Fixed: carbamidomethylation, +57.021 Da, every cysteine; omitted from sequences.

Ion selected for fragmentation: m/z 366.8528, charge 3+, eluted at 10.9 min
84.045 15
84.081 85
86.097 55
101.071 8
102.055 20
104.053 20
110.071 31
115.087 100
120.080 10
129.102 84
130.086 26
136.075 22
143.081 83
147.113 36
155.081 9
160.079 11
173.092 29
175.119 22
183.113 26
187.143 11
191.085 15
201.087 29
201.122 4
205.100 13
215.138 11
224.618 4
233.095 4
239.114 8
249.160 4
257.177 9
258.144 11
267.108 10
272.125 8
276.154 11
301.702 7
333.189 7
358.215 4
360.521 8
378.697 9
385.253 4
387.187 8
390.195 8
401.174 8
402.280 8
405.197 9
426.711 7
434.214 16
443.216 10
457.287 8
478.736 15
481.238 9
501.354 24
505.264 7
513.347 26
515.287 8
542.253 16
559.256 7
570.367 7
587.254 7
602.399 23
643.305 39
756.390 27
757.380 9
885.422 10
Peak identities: 115.087 is a(2) | 84.081 is immonium K-NH3 | 129.102 is y(1)-H2O | 143.081 is b(2) | 86.097 is immonium L/I | 643.305 is y(5) | 147.113 is y(1) | 110.071 is immonium H | 201.087 is internal AE | 173.092 is internal AE-CO | 756.390 is y(6) | 130.086 is y(1)-NH3 | 102.055 is immonium E | 434.214 is y(7)-H2O(2+) | 542.253 is y(4) | 478.736 is y(8)(2+) | 84.045 is immonium E-H2O | 187.143 is internal IT-CO | 258.144 is y(2)-H2O | 276.154 is y(2) | 215.138 is internal IT | 443.216 is y(7)(2+) | 885.422 is y(7) | 267.108 is internal HE | 405.197 is y(3) | 481.238 is internal EITH | 378.697 is y(6)(2+) | 239.114 is internal TH | 272.125 is internal AAE | 387.187 is y(3)-H2O
Call: AAAEITHEEK [firm, 99%]
PTMs: none | Formula: C46H75N13O18 | Calculated mass: 1097.5353 Da | Order not shown by the fragments: none

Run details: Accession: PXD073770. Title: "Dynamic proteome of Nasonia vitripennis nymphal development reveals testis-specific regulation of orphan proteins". The material is from Nasonia vitripennis. The proteins were cleaved with trypsin. The peptides were measured on Q Exactive HF.